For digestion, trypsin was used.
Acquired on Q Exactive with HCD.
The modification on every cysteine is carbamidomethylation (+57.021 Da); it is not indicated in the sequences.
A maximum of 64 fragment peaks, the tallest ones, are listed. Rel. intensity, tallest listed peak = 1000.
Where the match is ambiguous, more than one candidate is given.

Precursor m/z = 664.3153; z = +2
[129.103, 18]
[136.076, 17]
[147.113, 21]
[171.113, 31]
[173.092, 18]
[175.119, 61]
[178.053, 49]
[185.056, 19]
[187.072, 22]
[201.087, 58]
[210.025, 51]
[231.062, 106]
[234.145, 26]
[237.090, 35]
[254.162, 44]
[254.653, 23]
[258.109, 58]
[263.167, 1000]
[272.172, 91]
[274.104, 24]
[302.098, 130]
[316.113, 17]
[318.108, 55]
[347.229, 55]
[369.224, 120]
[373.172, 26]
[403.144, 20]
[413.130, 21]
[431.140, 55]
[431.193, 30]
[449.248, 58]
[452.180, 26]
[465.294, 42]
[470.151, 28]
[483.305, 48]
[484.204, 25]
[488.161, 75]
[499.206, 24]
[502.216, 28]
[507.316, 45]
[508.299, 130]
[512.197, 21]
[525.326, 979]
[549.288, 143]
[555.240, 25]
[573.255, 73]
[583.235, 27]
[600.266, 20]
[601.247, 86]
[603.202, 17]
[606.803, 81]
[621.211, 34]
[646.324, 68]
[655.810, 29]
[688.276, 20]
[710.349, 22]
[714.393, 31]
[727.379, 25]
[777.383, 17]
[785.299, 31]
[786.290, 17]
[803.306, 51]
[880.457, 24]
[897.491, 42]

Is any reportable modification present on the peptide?
No modifications to list.

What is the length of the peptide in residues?
Its length is 12 residues.

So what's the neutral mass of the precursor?
(m/z − 1.00728) × 2 = 1326.616 Da.

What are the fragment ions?
175.119: y1, 272.172: y2, 525.326: y4, 727.379: y6, 897.491: y8, 449.248: y8^2+, 549.288: y10^2+, 606.803: y11^2+, 231.062: b2, 302.098: b3, 431.140: b4, 488.161: b5, 601.247: b6, 688.276: b7, 803.306: b8, 254.162: y2-18, 507.316: y4-18, 508.299: y4-17, 880.457: y8-17, 413.130: b4-18, 470.151: b5-18, 583.235: b6-18, 785.299: b8-18, 274.104: a3, 403.144: a4, 573.255: a6, 171.113: internal GL, 173.092: internal AE-28, 187.072: internal DA, 201.087: internal AE, 258.109: internal AEG, 316.113: internal DAE, 373.172: internal GLSD

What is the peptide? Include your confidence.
{"DDAEGLSDPRPR": "99%"}

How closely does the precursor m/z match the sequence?
Taking 664.3155 as the calculated m/z, the error equals -0.3 ppm.